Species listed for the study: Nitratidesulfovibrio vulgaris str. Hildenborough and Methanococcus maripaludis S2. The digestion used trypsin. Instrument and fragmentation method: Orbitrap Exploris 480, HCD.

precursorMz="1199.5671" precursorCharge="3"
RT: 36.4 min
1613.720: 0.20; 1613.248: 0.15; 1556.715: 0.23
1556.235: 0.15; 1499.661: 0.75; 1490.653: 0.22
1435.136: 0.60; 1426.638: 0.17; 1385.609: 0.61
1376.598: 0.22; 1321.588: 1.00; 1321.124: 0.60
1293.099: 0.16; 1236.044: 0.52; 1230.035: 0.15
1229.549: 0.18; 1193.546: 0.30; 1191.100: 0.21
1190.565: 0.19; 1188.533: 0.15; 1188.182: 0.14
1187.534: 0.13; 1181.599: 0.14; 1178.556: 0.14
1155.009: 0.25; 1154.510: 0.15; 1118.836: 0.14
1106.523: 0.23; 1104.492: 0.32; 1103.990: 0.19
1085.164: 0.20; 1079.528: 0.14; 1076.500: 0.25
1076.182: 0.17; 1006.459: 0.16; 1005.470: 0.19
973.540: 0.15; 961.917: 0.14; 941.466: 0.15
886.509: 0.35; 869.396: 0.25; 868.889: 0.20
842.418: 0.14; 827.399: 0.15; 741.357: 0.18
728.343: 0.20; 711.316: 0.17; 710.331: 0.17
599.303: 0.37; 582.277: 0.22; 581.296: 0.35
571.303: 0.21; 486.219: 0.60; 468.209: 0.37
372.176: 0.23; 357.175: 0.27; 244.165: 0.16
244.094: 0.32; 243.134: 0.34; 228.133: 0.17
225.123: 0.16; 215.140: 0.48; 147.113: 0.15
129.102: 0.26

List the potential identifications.
ELENIEVEGIYTHFADADNSDKTYTTMQFSK
Posterior probability: 0.90

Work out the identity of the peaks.
129.102 y(1)-H2O+, 147.113 y(1)+, 215.140 a(2)+, 225.123 b(2)-H2O+, 228.133 NI internal, 243.134 b(2)+, 244.094 EN internal, 357.175 LEN internal, 372.176 b(3)+, 468.209 b(4)-H2O+, 486.219 b(4)+, 571.303 a(5)+, 581.296 b(5)-H2O+, 582.277 b(5)-NH3+, 599.303 b(5)+, 710.331 b(6)-H2O+, 711.316 b(6)-NH3+, 728.343 b(6)+, 741.357 y(6)+, 827.399 b(7)+, 842.418 y(7)+, 868.889 y(15)++, 869.396 y(15)++ 13C, 961.917 y(17)++, 1005.470 y(8)+, 1103.990 y(19)++, 1104.492 y(19)++ 13C, 1106.523 y(9)+, 1118.836 y(29)+++, 1154.510 y(20)++, 1155.009 y(20)++ 13C, 1193.546 precursor-H2O+++, 1236.044 y(21)++, 1376.598 y(24)-H2O++, 1385.609 y(24)++, 1426.638 y(25)-NH3++, 1435.136 y(25)++, 1490.653 y(26)-H2O++, 1499.661 y(26)++, 1556.235 y(27)++, 1613.248 y(28)++